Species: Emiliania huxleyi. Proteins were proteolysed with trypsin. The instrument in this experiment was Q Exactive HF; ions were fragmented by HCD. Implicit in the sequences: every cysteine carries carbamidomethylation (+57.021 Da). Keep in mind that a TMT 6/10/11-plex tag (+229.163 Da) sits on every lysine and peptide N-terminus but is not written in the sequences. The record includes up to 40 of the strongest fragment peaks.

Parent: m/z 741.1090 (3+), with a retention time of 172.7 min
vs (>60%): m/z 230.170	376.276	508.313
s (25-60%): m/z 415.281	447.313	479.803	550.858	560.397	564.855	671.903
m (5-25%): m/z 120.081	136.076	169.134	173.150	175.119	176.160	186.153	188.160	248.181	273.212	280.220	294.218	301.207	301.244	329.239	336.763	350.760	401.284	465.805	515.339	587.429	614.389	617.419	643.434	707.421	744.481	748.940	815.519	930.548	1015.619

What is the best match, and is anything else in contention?
KLEEGIVDATM[+15.9949]LAK
Chance of being right: 99%

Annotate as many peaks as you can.
intact tag (230.17), b5++ (508.31), y1 (376.28), y2 (447.31), b8++ (671.90), b3++ (415.28), b4++ (479.80), b6++ (564.86), y3 (560.40), y4-CH4SO (643.43), b7++ (614.39), b5 (1015.62), y5-CH4SO (744.48), y7-CH4SO (930.55), b1 (587.43), b1++ (294.22), b2++ (350.76), y6-CH4SO (815.52), b10-H2O++ (748.94)

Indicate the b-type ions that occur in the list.
b1, b2, b3, b4, b5, b6, b7 and b8.

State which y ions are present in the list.
y1, y2 and y3.

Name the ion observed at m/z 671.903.
m/z 671.903, ion b8++, the first 8 residues (KLEEGIVD), charge 2+.